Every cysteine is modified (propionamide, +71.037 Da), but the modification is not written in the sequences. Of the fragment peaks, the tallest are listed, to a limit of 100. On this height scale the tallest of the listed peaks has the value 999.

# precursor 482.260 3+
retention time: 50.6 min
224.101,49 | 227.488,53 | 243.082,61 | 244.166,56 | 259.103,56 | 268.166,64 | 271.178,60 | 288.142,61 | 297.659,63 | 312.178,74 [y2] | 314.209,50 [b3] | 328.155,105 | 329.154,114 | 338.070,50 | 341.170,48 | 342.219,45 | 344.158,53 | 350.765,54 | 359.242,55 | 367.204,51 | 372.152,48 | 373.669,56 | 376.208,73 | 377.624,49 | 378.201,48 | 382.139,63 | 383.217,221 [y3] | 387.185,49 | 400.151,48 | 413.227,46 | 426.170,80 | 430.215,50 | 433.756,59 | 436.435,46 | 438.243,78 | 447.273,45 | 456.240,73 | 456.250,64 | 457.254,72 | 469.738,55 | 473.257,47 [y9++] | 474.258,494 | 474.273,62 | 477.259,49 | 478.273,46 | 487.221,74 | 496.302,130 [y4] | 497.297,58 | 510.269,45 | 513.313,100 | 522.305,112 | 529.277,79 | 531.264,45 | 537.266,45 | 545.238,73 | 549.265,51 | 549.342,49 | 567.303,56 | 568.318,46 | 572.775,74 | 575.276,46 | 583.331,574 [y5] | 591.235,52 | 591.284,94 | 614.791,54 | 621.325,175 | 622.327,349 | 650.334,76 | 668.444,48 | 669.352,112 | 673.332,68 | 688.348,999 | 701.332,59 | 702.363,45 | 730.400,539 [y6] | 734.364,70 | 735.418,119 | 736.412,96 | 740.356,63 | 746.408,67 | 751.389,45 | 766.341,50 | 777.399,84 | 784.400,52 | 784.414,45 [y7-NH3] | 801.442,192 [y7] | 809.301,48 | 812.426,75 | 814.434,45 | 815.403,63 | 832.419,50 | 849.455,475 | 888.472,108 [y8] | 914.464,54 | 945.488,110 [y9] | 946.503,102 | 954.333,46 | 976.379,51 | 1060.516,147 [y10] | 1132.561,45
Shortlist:
1. LLSADGSAFSLAHR: 99%
Chemical formula: C63H101N19O20
Calculated mass: 1443.7470 Da
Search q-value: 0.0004
From protein: 1-phosphatidylinositol 4,5-bisphosphate phosphodiesterase delta-1 (PLCD1, P51178)
Position in protein: 279-292
Cleavage: one end was not made by the enzyme

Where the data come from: The sample was taken from Homo sapiens. Enzyme used for proteolysis: trypsin. The spectra were recorded on timsTOF Pro.